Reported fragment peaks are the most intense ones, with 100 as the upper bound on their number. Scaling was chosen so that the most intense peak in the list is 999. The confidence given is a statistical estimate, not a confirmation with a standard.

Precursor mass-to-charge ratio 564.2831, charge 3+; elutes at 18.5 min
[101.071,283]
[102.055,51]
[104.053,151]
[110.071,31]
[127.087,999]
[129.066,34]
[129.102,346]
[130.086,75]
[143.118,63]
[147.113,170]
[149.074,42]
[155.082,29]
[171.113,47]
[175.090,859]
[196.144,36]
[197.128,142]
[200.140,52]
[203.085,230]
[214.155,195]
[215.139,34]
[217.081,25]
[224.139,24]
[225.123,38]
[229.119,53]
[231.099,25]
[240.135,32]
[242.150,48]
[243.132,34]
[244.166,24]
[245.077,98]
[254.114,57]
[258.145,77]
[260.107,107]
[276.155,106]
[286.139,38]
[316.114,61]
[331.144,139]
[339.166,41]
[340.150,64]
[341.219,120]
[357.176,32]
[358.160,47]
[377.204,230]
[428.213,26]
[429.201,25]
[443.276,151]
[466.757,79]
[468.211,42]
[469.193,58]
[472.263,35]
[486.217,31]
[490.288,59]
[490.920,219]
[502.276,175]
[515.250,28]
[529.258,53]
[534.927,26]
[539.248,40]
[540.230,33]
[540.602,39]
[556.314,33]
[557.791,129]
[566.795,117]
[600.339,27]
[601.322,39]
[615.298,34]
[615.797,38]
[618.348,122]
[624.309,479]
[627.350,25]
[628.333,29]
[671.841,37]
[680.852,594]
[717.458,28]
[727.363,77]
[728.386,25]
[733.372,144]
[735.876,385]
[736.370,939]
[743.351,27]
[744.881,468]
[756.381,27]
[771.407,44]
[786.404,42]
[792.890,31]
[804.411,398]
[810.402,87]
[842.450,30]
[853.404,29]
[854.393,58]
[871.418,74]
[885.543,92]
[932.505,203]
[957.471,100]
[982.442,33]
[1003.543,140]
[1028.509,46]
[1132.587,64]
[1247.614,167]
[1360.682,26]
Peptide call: AMQIDEAKADQITEK
Match confidence: very strong, 99%
PTMs: none; Molecular formula: C70H119N19O27S; Monoisotopic mass: 1689.8244 Da; Bonds covered: 14 of 14; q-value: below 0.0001; Taxon: Akkermansia muciniphila; Residues the ladder does not order: none
Explained peaks:
mz,ion
101.071,imm Q
102.055,imm E
104.053,imm M
129.102,y1-H2O
130.086,y1-NH3
147.113,y1
175.090,a2
197.128,int(IT-H2O)
200.140,int(AK)
203.085,b2
214.155,int(QI-CO)
215.139,int(IT)
217.081,int(DE-CO)
229.119,int(ID)
231.099,int(TE)
242.150,int(QI)
245.077,int(DE)
258.145,y2-H2O
260.107,int(MQ)
276.155,y2
316.114,int(DEA)
331.144,b3
340.150,int(IDE-H2O)
357.176,int(QID)
358.160,int(IDE)
377.204,y3
428.213,int(ADQI)
429.201,int(IDEA)
466.757,y8^2
486.217,int(QIDE)
490.288,y4
502.276,y9^2
540.602,y14^3
557.791,y10-H2O^2
566.795,y10^2
600.339,y5-H2O
601.322,y5-NH3
615.298,y11-H2O^2
615.797,y11-NH3^2
618.348,y5
624.309,y11^2
671.841,y12-H2O^2
680.852,y12^2
733.372,y6
735.876,y13-H2O^2
736.370,y13-NH3^2
744.881,y13^2
786.404,y7-H2O
804.411,y7
810.402,y14^2
932.505,y8
1003.543,y9
1132.587,y10
1247.614,y11

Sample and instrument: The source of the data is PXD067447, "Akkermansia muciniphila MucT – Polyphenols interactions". In terms of species, the sample is from Akkermansia muciniphila ATCC BAA-835. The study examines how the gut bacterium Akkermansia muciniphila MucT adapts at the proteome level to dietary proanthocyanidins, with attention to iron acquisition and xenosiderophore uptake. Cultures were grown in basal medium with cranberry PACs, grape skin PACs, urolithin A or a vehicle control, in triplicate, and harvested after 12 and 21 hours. The sample: strain: MucT (ATCC BAA-835); material: cells; medium: basal medium; treatment: vehicle control; time: 12 h. Proteolysis: trypsin. Note that the data were acquired on Orbitrap Exploris 480 with HCD fragmentation.